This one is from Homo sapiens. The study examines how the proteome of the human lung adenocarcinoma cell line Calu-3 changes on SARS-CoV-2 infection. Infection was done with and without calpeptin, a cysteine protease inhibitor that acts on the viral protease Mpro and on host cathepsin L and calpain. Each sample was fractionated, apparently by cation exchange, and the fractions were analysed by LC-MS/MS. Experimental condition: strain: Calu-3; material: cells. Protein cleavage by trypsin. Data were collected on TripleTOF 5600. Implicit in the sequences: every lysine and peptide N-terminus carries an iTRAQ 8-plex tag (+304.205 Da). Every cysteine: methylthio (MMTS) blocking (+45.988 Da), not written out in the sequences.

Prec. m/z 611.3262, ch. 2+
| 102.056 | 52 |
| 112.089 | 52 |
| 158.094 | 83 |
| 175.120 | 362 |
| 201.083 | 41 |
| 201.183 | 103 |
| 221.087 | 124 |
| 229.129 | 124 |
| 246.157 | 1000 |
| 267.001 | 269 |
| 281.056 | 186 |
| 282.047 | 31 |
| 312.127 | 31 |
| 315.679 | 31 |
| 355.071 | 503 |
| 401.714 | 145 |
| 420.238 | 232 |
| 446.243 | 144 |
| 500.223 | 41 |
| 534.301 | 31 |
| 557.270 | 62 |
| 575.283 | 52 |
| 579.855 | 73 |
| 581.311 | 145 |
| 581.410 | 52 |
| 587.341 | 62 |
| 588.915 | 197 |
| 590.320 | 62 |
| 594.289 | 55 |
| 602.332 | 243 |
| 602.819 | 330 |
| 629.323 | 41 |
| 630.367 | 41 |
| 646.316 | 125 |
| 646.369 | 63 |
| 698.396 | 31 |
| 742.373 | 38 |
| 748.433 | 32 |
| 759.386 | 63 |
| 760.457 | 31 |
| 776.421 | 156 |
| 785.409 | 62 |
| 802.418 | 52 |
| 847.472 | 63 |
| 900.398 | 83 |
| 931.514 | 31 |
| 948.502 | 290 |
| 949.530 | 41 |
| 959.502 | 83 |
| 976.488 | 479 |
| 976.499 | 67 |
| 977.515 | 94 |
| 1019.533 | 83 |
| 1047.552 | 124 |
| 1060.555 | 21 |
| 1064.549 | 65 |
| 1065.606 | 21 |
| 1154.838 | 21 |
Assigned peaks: 175.120 -> y1+ | 246.157 -> y2+ | 446.243 -> y4+ | 575.283 -> y5+ | 646.316 -> y6+ | 802.418 -> y7+ | 401.714 -> y7++ | 420.238 -> b1+ | 776.421 -> b4+ | 847.472 -> b5+ | 976.499 -> b6+ | 1047.552 -> b7+ | 158.094 -> y1-NH3+ | 229.129 -> y2-NH3+ | 557.270 -> y5-H2O+ | 759.386 -> b4-NH3+ | 748.433 -> a4+ | 602.332 -> precursor-H2O++ | 602.819 -> precursor-NH3++ | 102.056 -> immonium E | 112.089 -> immonium R-NH3
Hits:
* DRAEAEAR (confidence 0.99)
Elemental formula: C42[13C]7H84N17[15N]O18
Calculated monoisotopic mass: 1220.6416 Da
Precursor error: -3.1 ppm
Share of listed intensity explained: 49%
Cleavages seen: 7 of 7
Order taken from the database: none